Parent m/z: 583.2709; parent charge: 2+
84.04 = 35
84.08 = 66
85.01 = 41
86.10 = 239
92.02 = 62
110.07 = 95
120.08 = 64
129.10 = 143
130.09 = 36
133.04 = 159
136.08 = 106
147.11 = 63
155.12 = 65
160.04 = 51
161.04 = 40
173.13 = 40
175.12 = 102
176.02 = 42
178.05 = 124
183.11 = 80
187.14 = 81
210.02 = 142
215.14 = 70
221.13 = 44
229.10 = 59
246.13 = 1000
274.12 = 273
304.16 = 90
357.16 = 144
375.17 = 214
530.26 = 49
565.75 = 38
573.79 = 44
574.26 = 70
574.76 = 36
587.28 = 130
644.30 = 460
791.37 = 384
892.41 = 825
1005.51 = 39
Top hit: C[Carbamidomethyl]LTFGGPEER (high, 99%)
PTMs: carbamidomethylation on C1 | Formula: C49H76N14O17S | Precursor mass error: +3.3 ppm | Matched intensity: 76% | Cleavages seen: 8 of 9 | Observed mass: 1164.527 Da | Residues whose order the peaks leave open: P7-E8
Labelled peaks: y1 = 175.12 | y2 = 304.16 | y4 = 530.26 | y5 = 587.28 | y6 = 644.30 | y7 = 791.37 | y8 = 892.41 | y9 = 1005.51 | b2 = 274.12 | b3 = 375.17 | b3-18 = 357.16 | a1 = 133.04 | a2 = 246.13 | p-18^2 = 574.26 | p-17^2 = 574.76 | internal LT-28 = 187.14 | internal LT = 215.14 | E-18 immonium = 84.04 | L/I immonium = 86.10 | F immonium = 120.08

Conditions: The origin of the sample is Arabidopsis thaliana.